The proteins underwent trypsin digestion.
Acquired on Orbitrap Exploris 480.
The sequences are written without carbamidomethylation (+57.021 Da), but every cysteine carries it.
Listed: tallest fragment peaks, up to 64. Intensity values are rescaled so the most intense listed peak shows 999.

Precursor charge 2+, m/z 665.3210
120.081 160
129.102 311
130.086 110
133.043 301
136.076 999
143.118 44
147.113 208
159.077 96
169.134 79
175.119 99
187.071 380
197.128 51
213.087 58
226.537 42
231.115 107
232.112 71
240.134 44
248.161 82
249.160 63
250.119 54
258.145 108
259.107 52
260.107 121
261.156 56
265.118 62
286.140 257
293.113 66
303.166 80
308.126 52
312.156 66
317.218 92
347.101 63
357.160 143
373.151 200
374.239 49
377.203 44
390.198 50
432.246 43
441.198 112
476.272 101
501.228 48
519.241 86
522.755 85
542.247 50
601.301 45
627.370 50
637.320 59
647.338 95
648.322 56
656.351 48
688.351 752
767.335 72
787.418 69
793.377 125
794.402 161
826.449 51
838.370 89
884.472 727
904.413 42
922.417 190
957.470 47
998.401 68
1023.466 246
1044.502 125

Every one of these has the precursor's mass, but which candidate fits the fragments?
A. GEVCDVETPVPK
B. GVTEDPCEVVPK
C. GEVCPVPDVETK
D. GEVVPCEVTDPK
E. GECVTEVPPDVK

Option C. Matched b and y ions by option: 6 for A, 2 for B, 11 for C, 6 for D and 4 for E.

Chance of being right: 99%
Fragment ions:
- 129.102: y1-H2O
- 130.086: y1-NH3
- 133.043: immonium C(cam)
- 147.113: y1
- 159.077: a2
- 187.071: b2
- 248.161: y2
- 258.145: a3
- 286.140: b3
- 312.156: VPD internal
- 357.160: VCP internal
- 377.203: y3
- 441.198: PDVE internal
- 476.272: y4
- 522.755: y9++
- 542.247: PDVET internal
- 637.320: PVPDVE internal
- 688.351: y6
- 787.418: y7
- 884.472: y8
- 1044.502: y9